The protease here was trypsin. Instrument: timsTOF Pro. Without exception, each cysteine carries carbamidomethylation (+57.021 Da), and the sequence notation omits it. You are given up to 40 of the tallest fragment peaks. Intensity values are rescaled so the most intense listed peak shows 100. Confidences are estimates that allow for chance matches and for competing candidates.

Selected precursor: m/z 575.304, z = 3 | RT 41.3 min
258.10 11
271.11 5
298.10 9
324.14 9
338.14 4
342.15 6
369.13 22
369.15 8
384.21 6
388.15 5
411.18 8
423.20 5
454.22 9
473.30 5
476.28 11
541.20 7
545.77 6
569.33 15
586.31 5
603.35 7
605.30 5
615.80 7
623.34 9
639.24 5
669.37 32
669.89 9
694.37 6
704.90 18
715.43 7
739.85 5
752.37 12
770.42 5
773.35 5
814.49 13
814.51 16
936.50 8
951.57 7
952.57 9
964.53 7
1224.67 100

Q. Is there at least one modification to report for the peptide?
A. No, none.

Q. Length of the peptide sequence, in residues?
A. It contains 15 residues.

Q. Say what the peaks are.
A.
473.30: y4
715.43: y6 +LE
814.51: y7 +V
951.57: y8 +H
476.28: y8^2
569.33: y9^2 +W
1224.67: y10 +S
669.37: y11^2 +I
704.90: y12^2 +A
773.35: b7
298.10: b3-H2O
369.15: b4-H2O
411.18: int. SWH

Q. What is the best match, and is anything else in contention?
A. EGEAISWHVLEVLNK, 99%

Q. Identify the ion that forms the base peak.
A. The m/z 1224.67 peak is y10, meaning the last 10 residues (SWHVLEVLNK), charge 1+.

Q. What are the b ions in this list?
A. b7.

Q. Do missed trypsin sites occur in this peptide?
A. No site was missed.

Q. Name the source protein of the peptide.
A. DNA topoisomerase 1 (topA, A0A0H3CA12), residues 84 to 98.